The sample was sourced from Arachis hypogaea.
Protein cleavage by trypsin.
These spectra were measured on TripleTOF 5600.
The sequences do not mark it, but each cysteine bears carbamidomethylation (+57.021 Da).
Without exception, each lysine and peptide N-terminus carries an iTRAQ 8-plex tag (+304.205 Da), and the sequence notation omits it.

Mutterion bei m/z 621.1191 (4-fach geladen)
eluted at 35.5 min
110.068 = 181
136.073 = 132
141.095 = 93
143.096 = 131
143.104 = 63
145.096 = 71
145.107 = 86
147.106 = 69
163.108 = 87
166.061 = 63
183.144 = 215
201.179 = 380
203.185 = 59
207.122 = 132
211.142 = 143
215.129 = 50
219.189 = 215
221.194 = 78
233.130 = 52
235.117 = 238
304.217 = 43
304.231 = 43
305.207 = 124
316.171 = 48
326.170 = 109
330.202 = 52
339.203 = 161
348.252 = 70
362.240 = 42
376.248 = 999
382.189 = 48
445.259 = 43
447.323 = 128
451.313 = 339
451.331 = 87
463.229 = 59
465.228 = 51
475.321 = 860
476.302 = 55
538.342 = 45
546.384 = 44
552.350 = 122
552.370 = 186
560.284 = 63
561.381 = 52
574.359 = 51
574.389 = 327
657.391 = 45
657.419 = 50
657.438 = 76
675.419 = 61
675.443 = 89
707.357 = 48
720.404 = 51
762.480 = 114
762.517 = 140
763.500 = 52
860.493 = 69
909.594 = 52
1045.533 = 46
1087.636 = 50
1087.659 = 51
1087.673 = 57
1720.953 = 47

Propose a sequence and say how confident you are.
AVVTPLQFPHPLDPLTK
Probability correct: 0.99

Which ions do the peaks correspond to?
y1 +K at 451.313; y2 +T at 552.370; y4 +PL at 762.517; y7 +PLD at 1087.673; b1 +A at 376.248; b2 +V at 475.321; b3 +V at 574.389; b4 +T at 675.443; b13^2+ at 860.493; b4-18 at 657.419; a1 at 348.252; a2 at 447.323; a3 at 546.384; int PLD at 326.170; int PLQ at 339.203; int FPH at 382.189; int PHPL at 445.259; int HPLD at 463.229; int PHPLD at 560.284; Imm-H at 110.068

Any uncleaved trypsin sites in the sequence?
None were missed.

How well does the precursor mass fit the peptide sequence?
m/z (calc) = 621.1227; error = -5.8 ppm.

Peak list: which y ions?
y1, y2, y4 and y7.